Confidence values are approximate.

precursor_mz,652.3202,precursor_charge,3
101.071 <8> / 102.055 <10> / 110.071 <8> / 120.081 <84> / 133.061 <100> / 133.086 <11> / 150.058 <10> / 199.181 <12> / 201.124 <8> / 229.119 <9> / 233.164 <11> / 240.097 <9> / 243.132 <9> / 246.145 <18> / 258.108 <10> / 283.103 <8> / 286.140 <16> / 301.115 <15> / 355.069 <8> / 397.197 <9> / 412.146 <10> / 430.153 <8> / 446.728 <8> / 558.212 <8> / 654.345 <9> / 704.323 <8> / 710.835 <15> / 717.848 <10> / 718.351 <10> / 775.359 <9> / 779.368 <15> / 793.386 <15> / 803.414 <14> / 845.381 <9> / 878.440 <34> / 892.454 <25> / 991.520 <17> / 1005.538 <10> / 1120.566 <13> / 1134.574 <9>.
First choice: LGEHNIEVLEGNEQFIN
ID confidence: 0.90
Elemental formula: C85H131N23O30 | Calculated mass: 1953.9432 Da | Mass error: -2.3 ppm | Intensity explained: 61% | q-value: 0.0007 | Specificity: one end was not made by the enzyme | Residues the ladder does not order: L1-E7, G11-E13, Q14-F15
Assigned peaks:
101.071 <8> (imm Q) / 102.055 <10> (imm E) / 110.071 <8> (imm H) / 120.081 <84> (imm F) / 133.061 <100> (y1) / 133.086 <11> (?) / 150.058 <10> (?) / 199.181 <12> (?) / 201.124 <8> (?) / 229.119 <9> (y2-NH3) / 233.164 <11> (?) / 240.097 <9> (internal EQ-H2O) / 243.132 <9> (internal IE) / 246.145 <18> (y2) / 258.108 <10> (internal EQ) / 283.103 <8> (internal EGN-H2O) / 286.140 <16> (?) / 301.115 <15> (internal EGN) / 355.069 <8> (?) / 397.197 <9> (b7++) / 412.146 <10> (?) / 430.153 <8> (?) / 446.728 <8> (b8++) / 558.212 <8> (?) / 654.345 <9> (?) / 704.323 <8> (?) / 710.835 <15> (?) / 717.848 <10> (b13++) / 718.351 <10> (b13++ 13C) / 775.359 <9> (?) / 779.368 <15> (?) / 793.386 <15> (b7) / 803.414 <14> (?) / 845.381 <9> (?) / 878.440 <34> (?) / 892.454 <25> (b8) / 991.520 <17> (?) / 1005.538 <10> (b9) / 1120.566 <13> (?) / 1134.574 <9> (b10).

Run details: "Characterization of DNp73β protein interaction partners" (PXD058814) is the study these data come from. This one is from Homo sapiens. Experimental condition: strain: Saos-2; material: cells; genotype: adenoviral overexpression of DNp73beta; extract: co-immunoprecipitate. enzyme=trypsin. Tandem mass spectra were obtained on Q Exactive HF by means of HCD fragmentation.